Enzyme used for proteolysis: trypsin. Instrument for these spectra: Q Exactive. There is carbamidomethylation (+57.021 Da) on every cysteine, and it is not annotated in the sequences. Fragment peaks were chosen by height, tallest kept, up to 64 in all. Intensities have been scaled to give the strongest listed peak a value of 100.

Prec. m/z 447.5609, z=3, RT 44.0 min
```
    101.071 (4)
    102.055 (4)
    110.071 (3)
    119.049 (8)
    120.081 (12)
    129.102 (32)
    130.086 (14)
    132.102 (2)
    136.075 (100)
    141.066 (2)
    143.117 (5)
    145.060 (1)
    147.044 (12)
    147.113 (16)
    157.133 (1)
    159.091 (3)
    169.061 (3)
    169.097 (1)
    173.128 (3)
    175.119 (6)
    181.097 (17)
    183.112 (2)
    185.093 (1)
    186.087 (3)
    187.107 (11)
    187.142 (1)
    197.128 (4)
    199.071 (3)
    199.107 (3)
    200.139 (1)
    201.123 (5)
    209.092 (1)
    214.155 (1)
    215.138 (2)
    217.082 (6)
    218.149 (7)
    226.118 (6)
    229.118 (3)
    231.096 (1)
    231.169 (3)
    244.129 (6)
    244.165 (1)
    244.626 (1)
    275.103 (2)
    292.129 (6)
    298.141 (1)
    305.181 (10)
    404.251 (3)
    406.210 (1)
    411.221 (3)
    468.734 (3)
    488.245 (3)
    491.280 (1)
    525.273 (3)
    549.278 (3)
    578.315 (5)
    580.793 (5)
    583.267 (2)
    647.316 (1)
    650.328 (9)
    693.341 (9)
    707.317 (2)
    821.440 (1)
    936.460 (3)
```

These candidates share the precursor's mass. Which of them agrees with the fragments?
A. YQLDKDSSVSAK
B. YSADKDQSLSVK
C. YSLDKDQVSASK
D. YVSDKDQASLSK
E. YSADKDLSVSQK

A - YQLDKDSSVSAK. Matched b and y ions: 13 for A, 1 for B, 3 for C, 1 for D and 1 for E.

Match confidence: 0.99
Fragment matches:
imm(Q)	101.071
y1-H2O	129.102
y1-NH3	130.086
imm(Y)	136.075
y1	147.113
int(SV-H2O)	169.097
int(SV)	187.107
y2-H2O	200.139
y2-NH3	201.123
y2	218.149
int(LD)	229.118
int(DK)	244.129
b2-NH3	275.103
b2	292.129
y3	305.181
y4	404.251
y8++	411.221
y9++	468.734
y5	491.280
y10++	525.273
y6	578.315
y11-NH3++	580.793
y7	693.341
y8	821.440
y9	936.460